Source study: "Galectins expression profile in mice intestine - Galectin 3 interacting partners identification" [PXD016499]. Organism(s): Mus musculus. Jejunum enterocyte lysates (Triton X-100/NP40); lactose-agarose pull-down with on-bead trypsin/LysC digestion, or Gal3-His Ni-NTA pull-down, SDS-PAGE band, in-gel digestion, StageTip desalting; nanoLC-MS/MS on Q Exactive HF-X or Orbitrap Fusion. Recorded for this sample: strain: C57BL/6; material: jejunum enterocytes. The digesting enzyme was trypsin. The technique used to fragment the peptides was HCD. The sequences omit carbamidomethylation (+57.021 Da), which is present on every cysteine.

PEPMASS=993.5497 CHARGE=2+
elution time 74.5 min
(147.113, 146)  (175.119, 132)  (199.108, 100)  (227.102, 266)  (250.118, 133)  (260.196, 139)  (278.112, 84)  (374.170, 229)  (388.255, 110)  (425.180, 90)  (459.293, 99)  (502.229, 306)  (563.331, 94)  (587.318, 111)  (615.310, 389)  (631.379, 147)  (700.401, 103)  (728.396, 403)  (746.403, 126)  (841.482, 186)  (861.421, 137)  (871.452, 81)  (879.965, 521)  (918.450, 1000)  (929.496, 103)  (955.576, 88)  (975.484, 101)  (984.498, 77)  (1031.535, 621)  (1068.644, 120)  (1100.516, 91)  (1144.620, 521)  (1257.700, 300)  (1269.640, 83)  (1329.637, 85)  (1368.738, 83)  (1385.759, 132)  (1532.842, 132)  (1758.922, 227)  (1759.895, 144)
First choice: KVPEFQLLIGDDATAQLK 0.99
Modifications: none | Explained intensity: 81% | Cleavages seen: 15 of 17 | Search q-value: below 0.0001 | Protein match: Mannose-6-phosphate isomerase (Mpi, Q924M7) | Organism: Mus musculus | Measured neutral mass: 1985.085 Da | Order not shown by the fragments: P3-E4, A13-T14
Peak identities:
(147.113, 146) [y1]  (175.119, 132) [?]  (199.108, 100) [internal PE-28]  (227.102, 266) [internal PE]  (250.118, 133) [?]  (260.196, 139) [y2]  (278.112, 84) [?]  (374.170, 229) [internal PEF]  (388.255, 110) [y3]  (425.180, 90) [?]  (459.293, 99) [y4]  (502.229, 306) [internal PEFQ]  (563.331, 94) [b10^2]  (587.318, 111) [?]  (615.310, 389) [internal PEFQL]  (631.379, 147) [y6]  (700.401, 103) [?]  (728.396, 403) [y7-18]  (746.403, 126) [y7]  (841.482, 186) [?]  (861.421, 137) [y8]  (871.452, 81) [y16-17^2]  (879.965, 521) [y16^2]  (918.450, 1000) [y9]  (929.496, 103) [y17^2]  (955.576, 88) [?]  (975.484, 101) [?]  (984.498, 77) [?]  (1031.535, 621) [y10]  (1068.644, 120) [b9]  (1100.516, 91) [?]  (1144.620, 521) [y11]  (1257.700, 300) [y12]  (1269.640, 83) [?]  (1329.637, 85) [?]  (1368.738, 83) [y13-17]  (1385.759, 132) [y13]  (1532.842, 132) [y14]  (1758.922, 227) [y16]  (1759.895, 144) [?]